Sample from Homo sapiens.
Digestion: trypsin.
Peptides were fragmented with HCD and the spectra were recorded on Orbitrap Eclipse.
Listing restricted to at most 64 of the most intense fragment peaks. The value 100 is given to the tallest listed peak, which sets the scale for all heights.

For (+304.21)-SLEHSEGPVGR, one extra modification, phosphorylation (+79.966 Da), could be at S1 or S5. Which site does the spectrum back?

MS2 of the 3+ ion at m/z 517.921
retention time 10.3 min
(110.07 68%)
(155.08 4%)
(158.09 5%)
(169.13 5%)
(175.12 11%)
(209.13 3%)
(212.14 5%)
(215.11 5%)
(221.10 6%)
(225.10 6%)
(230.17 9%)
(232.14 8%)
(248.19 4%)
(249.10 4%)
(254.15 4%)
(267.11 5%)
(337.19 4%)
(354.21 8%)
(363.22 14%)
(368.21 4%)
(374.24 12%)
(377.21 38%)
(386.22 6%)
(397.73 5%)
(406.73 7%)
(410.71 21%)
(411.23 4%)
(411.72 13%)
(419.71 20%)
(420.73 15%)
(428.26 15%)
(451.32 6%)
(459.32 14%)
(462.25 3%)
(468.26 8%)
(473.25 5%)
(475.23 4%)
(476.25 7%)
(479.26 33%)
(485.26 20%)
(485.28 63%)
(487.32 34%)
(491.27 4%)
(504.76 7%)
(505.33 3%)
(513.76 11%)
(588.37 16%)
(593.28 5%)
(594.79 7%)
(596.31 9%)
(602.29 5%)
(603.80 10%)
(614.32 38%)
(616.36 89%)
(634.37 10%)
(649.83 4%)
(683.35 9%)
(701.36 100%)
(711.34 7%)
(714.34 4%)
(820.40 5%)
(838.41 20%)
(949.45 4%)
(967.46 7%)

S1 accounts for y8 2+ at 419.71, y7 at 701.36 and y8 at 838.41, which S5 cannot do. The modified site is S1, giving (+304.21)-S(+79.97)LEHSEGPVGR.

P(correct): 0.99
Explained peaks:
* 701.36 = y7
* 616.36 = b3-H3PO4
* 110.07 = imm(H)
* 485.28 = y5
* 377.21 = b4-H3PO4 2+
* 614.32 = y6
* 487.32 = b2-H3PO4
* 410.71 = y8-H2O 2+
* 485.26 = parent-H3PO4 3+
* 419.71 = y8 2+
* 838.41 = y8
* 428.26 = y4
* 420.73 = b5-H3PO4 2+
* 175.12 = y1
* 513.76 = b7-H3PO4 2+
* 596.31 = y6-H2O
* 683.35 = y7-H2O
* 468.26 = y5-NH3
* 232.14 = y2
* 967.46 = y9
* 225.10 = int HS
* 267.11 = int EH
* 820.40 = y8-H2O
* 158.09 = y1-NH3
* 215.11 = y2-NH3
* 714.34 = b3
* 949.45 = y9-H2O
* 155.08 = int GP
* 249.10 = int EH-H2O
* 411.23 = y4-NH3
* 475.23 = y9-H2O 2+
* 254.15 = int GPV